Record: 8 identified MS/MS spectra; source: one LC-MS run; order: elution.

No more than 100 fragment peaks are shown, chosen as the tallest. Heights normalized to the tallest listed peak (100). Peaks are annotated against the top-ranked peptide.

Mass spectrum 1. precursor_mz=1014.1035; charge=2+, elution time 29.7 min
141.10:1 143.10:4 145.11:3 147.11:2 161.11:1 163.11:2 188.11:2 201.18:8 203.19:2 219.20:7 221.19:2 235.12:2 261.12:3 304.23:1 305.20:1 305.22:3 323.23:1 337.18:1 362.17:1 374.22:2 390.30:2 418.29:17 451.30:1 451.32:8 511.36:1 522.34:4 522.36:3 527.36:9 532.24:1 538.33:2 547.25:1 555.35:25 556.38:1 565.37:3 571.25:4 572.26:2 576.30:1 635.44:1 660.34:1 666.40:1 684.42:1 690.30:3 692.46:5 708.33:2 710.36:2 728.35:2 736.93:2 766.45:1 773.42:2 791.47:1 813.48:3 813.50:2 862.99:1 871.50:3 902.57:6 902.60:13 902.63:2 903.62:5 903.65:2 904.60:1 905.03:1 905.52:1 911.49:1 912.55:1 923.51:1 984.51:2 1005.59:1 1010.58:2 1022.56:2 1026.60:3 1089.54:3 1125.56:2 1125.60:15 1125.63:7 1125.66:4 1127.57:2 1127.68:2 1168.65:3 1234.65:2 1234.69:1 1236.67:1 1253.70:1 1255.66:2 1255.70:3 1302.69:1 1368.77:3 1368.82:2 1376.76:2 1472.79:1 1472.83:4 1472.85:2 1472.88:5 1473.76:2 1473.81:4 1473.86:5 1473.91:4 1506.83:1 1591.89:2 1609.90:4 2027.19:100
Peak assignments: y1 at 451.32 | y2 at 522.36 | y3 at 635.44 | y4 at 692.46 | y6 at 902.60 | y12 at 1472.83 | y12²⁺ at 736.93 | y13 at 1609.90 | b1 at 418.29 | b2 at 555.35 | b5 at 766.45 | b7 at 1010.58 | b8 at 1125.60 | y13-H2O at 1591.89 | a1 at 390.30 | a2 at 527.36 | p-NH3²⁺ at 1005.59 | p at 2027.19 | int(PGGPFD) at 571.25
Peptide candidates:
1) (itraq8)-LHPGGPFDPLGLAK(itraq8), 99%
Error: +4.9 ppm; Share of listed intensity explained: 54%; Measured neutral mass: 2026.192 Da

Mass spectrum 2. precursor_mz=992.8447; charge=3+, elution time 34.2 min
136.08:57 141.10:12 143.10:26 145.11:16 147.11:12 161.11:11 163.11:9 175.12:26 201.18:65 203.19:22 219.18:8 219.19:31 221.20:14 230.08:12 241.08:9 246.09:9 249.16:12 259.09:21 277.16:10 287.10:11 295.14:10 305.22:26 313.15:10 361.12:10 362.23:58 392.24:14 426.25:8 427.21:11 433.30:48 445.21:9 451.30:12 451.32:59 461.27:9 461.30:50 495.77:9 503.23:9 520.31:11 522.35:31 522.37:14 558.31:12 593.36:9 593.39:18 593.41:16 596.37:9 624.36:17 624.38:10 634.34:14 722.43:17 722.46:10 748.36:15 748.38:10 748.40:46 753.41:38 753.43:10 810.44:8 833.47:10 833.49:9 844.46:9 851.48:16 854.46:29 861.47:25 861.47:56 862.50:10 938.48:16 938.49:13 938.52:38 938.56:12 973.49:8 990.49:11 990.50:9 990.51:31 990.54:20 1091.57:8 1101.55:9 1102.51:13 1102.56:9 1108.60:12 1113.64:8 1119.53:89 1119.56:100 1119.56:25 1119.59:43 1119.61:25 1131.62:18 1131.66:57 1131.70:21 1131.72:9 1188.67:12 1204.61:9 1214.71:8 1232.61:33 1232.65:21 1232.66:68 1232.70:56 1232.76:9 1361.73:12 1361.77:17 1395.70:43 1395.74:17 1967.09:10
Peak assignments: y1 at 451.32 | y2 at 522.35 | y3 at 593.39 | y4 at 722.43 | y5 at 851.48 | y5²⁺ at 426.25 | y6 at 938.52 | y8 at 1108.60 | b1 at 392.24 | b2 at 520.31 | b3 at 634.34 | b4 at 748.40 | b5 at 861.47 | b6 at 990.51 | b7 at 1119.56 | b8 at 1232.65 | b9 at 1395.70 | y1-H2O at 433.30 | y5-H2O at 833.47 | y8-NH3 at 1091.57 | b5-NH3 at 844.46 | b6-NH3 at 973.49 | b7-H2O at 1101.55 | b7-NH3 at 1102.51 | int(MND) at 361.12 | imm(Y) at 136.08 | b7-H2O isotope at 1102.56
Peptide candidates:
1) (itraq8)-SQNNLEELYLMNDGISEEAAK(itraq8), 99%
Error: +3.9 ppm; Share of listed intensity explained: 33%; Measured neutral mass: 2975.512 Da

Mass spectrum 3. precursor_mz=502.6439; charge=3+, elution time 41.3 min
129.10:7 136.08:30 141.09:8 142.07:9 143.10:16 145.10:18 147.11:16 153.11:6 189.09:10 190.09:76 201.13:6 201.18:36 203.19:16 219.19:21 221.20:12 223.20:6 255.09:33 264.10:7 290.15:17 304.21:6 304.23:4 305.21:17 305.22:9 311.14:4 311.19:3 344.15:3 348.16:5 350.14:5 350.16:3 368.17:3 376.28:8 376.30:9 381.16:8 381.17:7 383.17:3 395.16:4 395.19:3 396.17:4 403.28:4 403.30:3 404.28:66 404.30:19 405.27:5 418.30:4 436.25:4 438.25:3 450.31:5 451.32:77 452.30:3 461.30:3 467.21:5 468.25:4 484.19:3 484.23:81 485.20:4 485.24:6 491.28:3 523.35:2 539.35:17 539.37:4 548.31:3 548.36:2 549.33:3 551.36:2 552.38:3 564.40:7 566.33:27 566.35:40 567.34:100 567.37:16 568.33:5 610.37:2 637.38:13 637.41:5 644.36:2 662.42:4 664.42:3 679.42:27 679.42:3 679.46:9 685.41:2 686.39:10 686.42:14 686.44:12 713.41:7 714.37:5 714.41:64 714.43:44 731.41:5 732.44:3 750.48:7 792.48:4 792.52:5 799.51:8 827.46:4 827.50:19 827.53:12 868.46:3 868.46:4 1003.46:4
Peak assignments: y1 at 451.32 | y2 at 566.35 | y3 at 679.42 | y4 at 792.52 | b1 at 404.28 | b2 at 567.34 | b3 at 714.41 | b4 at 827.50 | b2-H2O at 549.33 | a1 at 376.28 | a2 at 539.35 | a3 at 686.42 | imm(Y) at 136.08
Peptide candidates:
1) (itraq8)-VYFLLDK(itraq8), 98%
Error: -1.1 ppm; Share of listed intensity explained: 34%; Measured neutral mass: 1504.910 Da

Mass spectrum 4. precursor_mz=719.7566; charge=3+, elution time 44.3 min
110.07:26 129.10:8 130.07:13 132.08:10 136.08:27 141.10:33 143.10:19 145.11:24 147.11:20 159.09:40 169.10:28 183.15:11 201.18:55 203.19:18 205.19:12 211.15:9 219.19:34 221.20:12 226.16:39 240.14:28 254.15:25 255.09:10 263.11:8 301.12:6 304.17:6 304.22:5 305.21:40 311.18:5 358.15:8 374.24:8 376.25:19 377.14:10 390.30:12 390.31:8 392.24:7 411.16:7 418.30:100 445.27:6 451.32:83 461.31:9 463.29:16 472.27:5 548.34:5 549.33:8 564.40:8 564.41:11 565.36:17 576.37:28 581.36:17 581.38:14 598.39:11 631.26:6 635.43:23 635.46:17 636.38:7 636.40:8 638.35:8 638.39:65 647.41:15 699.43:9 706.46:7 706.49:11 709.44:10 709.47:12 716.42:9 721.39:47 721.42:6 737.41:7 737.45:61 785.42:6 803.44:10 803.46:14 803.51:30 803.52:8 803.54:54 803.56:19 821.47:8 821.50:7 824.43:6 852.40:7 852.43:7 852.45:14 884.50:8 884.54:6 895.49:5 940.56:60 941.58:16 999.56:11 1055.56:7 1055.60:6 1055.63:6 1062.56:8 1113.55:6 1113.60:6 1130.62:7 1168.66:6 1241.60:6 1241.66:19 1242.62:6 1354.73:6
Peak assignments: y1 at 451.32 | y2 at 564.40 | y3 at 635.43 | y4 at 706.49 | y5 at 803.54 | b1 at 418.30 | b2 at 581.36 | b3 at 638.39 | b4 at 737.45 | b5 at 884.54 | b6 at 999.56 | b7 at 1113.60 | b8 at 1241.66 | b9 at 1354.73 | a1 at 390.30 | int(PAA) at 240.14 | int(GVF) at 304.17 | imm(Y) at 136.08 | intact tag at 305.21
Peptide candidates:
1) (itraq8)-IYGVFDNQLPAALK(itraq8), 99%
Error: +1.1 ppm; Share of listed intensity explained: 34%; Measured neutral mass: 2156.248 Da

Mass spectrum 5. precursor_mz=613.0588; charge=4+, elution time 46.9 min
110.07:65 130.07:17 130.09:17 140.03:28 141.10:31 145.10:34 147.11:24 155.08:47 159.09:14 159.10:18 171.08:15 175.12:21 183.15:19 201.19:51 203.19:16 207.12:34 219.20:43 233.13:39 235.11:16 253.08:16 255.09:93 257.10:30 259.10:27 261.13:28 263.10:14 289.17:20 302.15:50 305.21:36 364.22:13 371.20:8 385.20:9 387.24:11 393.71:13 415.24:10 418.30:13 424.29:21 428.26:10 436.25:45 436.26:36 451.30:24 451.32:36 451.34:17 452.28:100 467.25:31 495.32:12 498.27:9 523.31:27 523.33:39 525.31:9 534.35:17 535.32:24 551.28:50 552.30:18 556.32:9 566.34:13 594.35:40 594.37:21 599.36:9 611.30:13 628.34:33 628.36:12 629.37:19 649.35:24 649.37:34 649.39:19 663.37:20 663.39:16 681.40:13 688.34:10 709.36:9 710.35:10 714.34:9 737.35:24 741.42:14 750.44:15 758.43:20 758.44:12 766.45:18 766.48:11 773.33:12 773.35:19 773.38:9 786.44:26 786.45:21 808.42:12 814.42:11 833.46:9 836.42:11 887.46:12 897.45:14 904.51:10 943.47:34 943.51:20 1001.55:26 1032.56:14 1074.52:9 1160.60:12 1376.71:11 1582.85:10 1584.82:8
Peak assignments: y1 at 451.32 | y4 at 814.42 | y7²⁺ at 611.30 | y9²⁺ at 688.34 | b1 at 452.28 | b2 at 523.31 | b3 at 594.35 | b4 at 681.40 | b6 at 943.47 | b7 at 1074.52 | y2-CH4SO at 534.35 | y3-CH4SO at 663.39 | y3-NH3 at 710.35 | y5-CH4SO at 897.45 | b4-H2O at 663.37 | a1 at 424.29 | a2 at 495.32
Peptide candidates:
1) (itraq8)-FAASFDMPGFLM(ox)SEM(ox)K(itraq8), 95%
Error: +2.9 ppm; Share of listed intensity explained: 18%; Measured neutral mass: 2448.206 Da
Looks chimeric with: (itraq8)-MDWVPYIPLENR (3+), giving y5 at 628.34 | b3 at 737.35 | y6 at 741.42 | b4 at 836.42

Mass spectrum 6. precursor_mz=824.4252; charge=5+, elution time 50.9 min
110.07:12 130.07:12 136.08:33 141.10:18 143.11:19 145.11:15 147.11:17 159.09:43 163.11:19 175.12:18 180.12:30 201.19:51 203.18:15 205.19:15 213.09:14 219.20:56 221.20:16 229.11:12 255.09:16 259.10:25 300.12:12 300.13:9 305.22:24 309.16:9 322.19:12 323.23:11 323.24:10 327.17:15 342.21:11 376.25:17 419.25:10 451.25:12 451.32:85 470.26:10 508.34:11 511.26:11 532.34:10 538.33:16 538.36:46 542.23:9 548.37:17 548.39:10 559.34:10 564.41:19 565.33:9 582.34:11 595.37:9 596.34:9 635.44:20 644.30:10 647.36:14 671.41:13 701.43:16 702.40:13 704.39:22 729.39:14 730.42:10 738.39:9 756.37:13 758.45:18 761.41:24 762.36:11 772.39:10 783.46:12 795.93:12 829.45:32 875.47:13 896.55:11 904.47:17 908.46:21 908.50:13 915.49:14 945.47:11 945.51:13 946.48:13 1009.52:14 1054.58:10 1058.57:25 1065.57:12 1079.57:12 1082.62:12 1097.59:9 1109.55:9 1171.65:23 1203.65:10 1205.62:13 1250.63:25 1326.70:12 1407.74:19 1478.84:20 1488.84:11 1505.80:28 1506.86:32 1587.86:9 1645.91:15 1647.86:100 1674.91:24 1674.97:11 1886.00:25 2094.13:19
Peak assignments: y1 at 451.32 | y2 at 538.36 | y3 at 701.43 | y5 at 945.47 | y6 at 1058.57 | y7 at 1171.65 | y13 at 1886.00 | b4 at 783.46 | b5 at 896.55 | b8²⁺ at 596.34 | b10 at 1407.74 | b10²⁺ at 704.39 | b13 at 1674.91 | b16²⁺ at 1009.52 | y3-H2O²⁺ at 342.21 | b18-H2O²⁺ at 1079.57 | imm(H) at 110.07 | imm(Y) at 136.08 | imm(W) at 159.09
Peptide candidates:
1) (itraq8)-IHDLIGTHTDVPAPDMGTGPQTMAWILDEYSK(itraq8), 90%
Error: +3.5 ppm; Share of listed intensity explained: 25%; From protein: Glutamate dehydrogenase (GDH1, A0A142F3D2); Measured neutral mass: 4117.090 Da

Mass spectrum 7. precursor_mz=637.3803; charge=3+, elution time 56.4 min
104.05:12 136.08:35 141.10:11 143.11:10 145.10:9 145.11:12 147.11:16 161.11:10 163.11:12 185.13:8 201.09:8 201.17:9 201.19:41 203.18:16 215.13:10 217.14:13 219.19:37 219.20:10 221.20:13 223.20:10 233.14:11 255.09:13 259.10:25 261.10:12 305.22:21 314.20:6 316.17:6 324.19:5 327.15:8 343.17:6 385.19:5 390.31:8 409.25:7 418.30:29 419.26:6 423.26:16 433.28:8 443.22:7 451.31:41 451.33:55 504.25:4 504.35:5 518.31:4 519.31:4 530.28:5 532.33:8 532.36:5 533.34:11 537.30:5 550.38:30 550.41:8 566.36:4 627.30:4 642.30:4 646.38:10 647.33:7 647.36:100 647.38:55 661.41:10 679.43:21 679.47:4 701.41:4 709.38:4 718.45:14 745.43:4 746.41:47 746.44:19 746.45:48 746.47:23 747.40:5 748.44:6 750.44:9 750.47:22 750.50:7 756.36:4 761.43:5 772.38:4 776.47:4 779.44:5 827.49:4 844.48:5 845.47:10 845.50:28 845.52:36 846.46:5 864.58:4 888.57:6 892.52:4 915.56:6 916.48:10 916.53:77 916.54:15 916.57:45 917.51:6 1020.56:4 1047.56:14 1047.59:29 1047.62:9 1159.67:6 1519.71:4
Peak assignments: y1 at 451.33 | y2 at 550.38 | y3 at 679.43 | y4 at 750.47 | b1 at 418.30 | b2 at 532.33 | b3 at 647.36 | b4 at 746.44 | b5 at 845.50 | b6 at 916.54 | b7 at 1047.59 | y3-H2O at 661.41 | y7-H2O at 1047.62 | b5-H2O at 827.49 | a1 at 390.31 | a2 at 504.35 | int(AMI) at 316.17 | imm(M) at 104.05
Peptide candidates:
1) (itraq8)-LNDVVAMIAEVK(itraq8), 99%
Error: +1.2 ppm; Share of listed intensity explained: 28%; Measured neutral mass: 1909.119 Da

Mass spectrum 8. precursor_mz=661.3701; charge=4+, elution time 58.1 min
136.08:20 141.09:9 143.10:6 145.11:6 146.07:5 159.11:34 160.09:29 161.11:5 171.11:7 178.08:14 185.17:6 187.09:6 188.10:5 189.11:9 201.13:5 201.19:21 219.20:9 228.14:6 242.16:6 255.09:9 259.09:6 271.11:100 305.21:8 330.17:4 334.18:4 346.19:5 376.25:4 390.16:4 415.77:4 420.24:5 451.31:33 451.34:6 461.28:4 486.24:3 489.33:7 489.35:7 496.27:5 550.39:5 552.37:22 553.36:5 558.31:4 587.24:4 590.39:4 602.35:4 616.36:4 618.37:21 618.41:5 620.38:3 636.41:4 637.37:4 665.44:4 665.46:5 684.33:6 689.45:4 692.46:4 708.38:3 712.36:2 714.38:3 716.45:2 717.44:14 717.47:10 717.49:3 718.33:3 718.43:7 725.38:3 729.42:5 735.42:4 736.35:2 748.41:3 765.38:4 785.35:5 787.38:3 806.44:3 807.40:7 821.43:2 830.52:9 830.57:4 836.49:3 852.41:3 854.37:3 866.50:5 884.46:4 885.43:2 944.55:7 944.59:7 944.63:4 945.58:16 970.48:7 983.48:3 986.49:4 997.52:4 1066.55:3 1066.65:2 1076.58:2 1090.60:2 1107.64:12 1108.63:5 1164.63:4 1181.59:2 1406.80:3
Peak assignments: y1 at 451.31 | y2 at 552.37 | y3 at 665.44 | y7 at 1066.55 | y8 at 1181.59 | b1 at 376.25 | b2 at 489.33 | b3 at 618.37 | b4 at 717.44 | b5 at 830.52 | b6 at 944.55 | b7 at 1107.64 | b7-NH3 at 1090.60 | a3 at 590.39 | a4 at 689.45 | imm(Y) at 136.08 | intact tag at 305.21
Peptide candidates:
1) (itraq8)-ALEVLNYLGALDDDGNLTK(itraq8), 99%
Error: +3.4 ppm; Share of listed intensity explained: 24%; Measured neutral mass: 2641.451 Da

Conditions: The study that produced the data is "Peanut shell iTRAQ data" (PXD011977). The biological source of the sample is Arachis hypogaea. The digesting enzyme was trypsin. Instrument = TripleTOF 5600.